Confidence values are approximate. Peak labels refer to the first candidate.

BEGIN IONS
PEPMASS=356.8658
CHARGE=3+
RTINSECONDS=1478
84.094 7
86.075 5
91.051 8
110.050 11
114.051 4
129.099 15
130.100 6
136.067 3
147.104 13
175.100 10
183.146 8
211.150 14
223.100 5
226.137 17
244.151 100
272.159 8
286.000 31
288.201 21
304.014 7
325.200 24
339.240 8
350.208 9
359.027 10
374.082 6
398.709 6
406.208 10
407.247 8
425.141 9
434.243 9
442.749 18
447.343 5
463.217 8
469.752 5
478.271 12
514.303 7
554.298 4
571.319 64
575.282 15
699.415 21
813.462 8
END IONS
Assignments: 514.303 y4, 571.319 y5 +G, 699.415 y6 +K, 350.208 y6²⁺, 813.462 y7 +N, 442.749 y8²⁺ +A, 478.271 y9²⁺ +A, 114.051 b1 +(ac)-A, 554.298 y5-NH3, 434.243 y8-NH3²⁺, 469.752 y9-NH3²⁺
Interpretation: (ac)-AAANKGNKPR
Posterior probability: 90%
Modifications: acetylation on the N-terminus
Precursor error: -7.5 ppm
Explained intensity: 29%
Bonds covered: 6 of 9
Species: Homo sapiens
Precursor neutral mass: 1067.576 Da
Order not fixed by the main ion series: N7-R10

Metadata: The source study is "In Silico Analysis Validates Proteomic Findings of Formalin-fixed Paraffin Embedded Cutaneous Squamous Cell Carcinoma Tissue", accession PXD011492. The analysed material came from Homo sapiens. Recorded for this sample: material: skin tissue, formalin-fixed paraffin-embedded, laser-capture microdissected; clinical group: cutaneous squamous cell carcinoma tumor. Protease for the digest: trypsin. Data acquired on LTQ Orbitrap.